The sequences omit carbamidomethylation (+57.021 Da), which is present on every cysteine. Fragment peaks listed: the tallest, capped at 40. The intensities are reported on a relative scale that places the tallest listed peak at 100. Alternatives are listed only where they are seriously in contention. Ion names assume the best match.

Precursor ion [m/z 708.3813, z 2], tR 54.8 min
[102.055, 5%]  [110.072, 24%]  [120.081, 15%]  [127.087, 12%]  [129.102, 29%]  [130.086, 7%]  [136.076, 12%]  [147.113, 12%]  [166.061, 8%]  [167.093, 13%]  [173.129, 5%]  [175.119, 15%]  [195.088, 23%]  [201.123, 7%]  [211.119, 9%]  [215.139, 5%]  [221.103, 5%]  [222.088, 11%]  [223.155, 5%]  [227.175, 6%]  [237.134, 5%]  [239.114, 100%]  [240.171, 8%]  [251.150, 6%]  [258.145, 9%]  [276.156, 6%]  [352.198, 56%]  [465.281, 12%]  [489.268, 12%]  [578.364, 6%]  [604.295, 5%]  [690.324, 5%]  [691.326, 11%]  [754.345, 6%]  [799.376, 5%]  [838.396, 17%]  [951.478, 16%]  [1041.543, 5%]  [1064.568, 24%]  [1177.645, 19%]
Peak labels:
147.113,y1
276.156,y2
489.268,y4
604.295,y5
691.326,y6
838.396,y7
951.478,y8
1064.568,y9
1177.645,y10
239.114,b2
352.198,b3
465.281,b4
578.364,b5
1041.543,b9
129.102,y1-H2O
130.086,y1-NH3
258.145,y2-H2O
221.103,b2-H2O
211.119,a2
223.155,internal HI-CO
227.175,internal IL
251.150,internal HI
102.055,imm E
110.072,imm H
120.081,imm F
Candidates, best first:
1. THILLFSDNVEK | 0.99
Formula: C64H102N16O20
Calculated mass: 1414.7456 Da
Share of listed intensity explained: 75%
Species: Dreissena polymorpha
Observed mass: 1414.748 Da

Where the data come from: The sample was sourced from Dreissena polymorpha. Protein digestion was performed with trypsin. The instrument in this experiment was Q Exactive.